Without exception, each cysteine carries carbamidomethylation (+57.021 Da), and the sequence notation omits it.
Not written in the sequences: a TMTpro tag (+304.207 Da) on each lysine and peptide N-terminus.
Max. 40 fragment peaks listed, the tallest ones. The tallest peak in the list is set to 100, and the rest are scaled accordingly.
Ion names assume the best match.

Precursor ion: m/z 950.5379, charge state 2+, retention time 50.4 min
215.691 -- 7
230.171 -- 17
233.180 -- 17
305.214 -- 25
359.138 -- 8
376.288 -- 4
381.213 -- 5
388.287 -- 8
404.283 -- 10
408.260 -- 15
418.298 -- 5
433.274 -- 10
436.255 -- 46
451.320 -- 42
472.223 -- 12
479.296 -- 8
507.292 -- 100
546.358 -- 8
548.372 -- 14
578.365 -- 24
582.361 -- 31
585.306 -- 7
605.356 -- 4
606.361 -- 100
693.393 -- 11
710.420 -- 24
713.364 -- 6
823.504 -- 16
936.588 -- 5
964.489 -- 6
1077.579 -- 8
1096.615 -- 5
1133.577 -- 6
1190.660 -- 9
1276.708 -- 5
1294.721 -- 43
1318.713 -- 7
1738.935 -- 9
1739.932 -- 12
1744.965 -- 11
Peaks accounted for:
  451.320 y1
  582.361 y2
  710.420 y3
  823.504 y4
  936.588 y5
  1096.615 y6
  1294.721 y8
  436.255 b1
  507.292 b2
  606.361 b3
  964.489 b6
  1077.579 b7
  1190.660 b8
  1318.713 b9
  693.393 y3-NH3
  1276.708 y8-H2O
  408.260 a1
  479.296 a2
  578.365 a3
  359.138 internal PTC
  472.223 internal PTCL
  585.306 internal PTCLL
  713.364 internal PTCLLQ
  305.214 cleaved tag
Sequences that fit:
* MAVPTCLLQMK 99%
Calculated mass: 1899.0641 Da
Mass error: -1.5 ppm
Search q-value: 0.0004
Protein: COMM domain-containing protein 9 (COMMD9, Q9P000)

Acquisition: Sample source (organism): Homo sapiens. Enzyme used for proteolysis: trypsin. The fragmentation method was HCD, and the measurements were made on Q Exactive HF.